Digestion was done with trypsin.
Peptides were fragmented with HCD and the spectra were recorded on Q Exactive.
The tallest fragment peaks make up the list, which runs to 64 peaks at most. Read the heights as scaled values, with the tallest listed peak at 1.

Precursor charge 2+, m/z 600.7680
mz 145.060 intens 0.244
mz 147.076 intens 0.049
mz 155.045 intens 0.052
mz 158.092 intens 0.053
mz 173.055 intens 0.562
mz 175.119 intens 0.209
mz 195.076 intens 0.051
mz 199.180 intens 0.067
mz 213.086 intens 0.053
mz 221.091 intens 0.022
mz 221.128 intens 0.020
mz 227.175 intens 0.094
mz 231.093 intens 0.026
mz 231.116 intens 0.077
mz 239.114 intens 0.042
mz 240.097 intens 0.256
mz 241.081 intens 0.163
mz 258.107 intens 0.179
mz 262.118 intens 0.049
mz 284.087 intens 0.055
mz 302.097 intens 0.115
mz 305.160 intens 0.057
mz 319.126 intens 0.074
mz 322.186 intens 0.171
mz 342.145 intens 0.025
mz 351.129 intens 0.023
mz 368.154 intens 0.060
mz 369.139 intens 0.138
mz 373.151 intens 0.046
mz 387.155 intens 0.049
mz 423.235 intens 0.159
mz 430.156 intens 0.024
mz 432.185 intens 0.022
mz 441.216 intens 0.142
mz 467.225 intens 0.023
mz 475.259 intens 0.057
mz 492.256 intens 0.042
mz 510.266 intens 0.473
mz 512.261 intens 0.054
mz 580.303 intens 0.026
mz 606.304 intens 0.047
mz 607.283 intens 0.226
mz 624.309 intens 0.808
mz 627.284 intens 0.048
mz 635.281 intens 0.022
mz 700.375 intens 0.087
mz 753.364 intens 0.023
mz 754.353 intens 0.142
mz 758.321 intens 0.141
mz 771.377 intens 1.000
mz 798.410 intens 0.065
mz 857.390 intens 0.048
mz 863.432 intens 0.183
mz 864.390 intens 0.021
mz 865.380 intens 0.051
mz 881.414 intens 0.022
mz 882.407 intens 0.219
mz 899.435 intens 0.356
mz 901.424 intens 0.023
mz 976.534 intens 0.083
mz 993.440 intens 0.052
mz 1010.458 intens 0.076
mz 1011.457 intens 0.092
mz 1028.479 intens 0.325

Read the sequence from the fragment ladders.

Neutral mass 1199.521 Da (precursor m/z 600.7680, 2+).

Take water plus a proton (19.018) as the start and read the y series from the C-terminus:
y1 175.119: +156.101 = R
y2 322.186: +147.067 = F
y3 423.235: +101.049 = T
y4 510.266: +87.031 = S
y5 624.309: +114.043 = N
y6 771.377: +147.068 = F
y7 899.435: +128.058 = Q
y8 1028.479: +129.044 = E
Gap from the last y ion to MH+: 172.05 = a gap that could be D + G

b ions, from the N-terminus, starting at a proton (1.007):
b? 173.055: +172.048 = a gap that could be D + G
b? 302.097: +129.042 = E
b? 430.156: +128.059 = Q

The steps fix {172.048}EQFNSTFR, where a mass stands for residues that they leave open.

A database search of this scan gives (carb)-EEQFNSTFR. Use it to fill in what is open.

172.048 Da is (carb)-E, whose residues add up to 172.048.
Total: 1199.521 Da calculated, 1199.521 Da from the precursor.

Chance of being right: 90%
Annotation:
  175.119 y1
  322.186 y2
  423.235 y3
  510.266 y4
  624.309 y5
  771.377 y6
  899.435 y7
  1028.479 y8
  173.055 b1
  302.097 b2
  430.156 b3
  158.092 y1-17
  305.160 y2-17
  492.256 y4-18
  606.304 y5-18
  607.283 y5-17
  753.364 y6-18
  754.353 y6-17
  882.407 y7-17
  441.216 y7-18^2
  1010.458 y8-18
  1011.457 y8-17
  284.087 b2-18
  145.060 a1
  240.097 EQ-18 internal
  258.107 EQ internal
  262.118 FN internal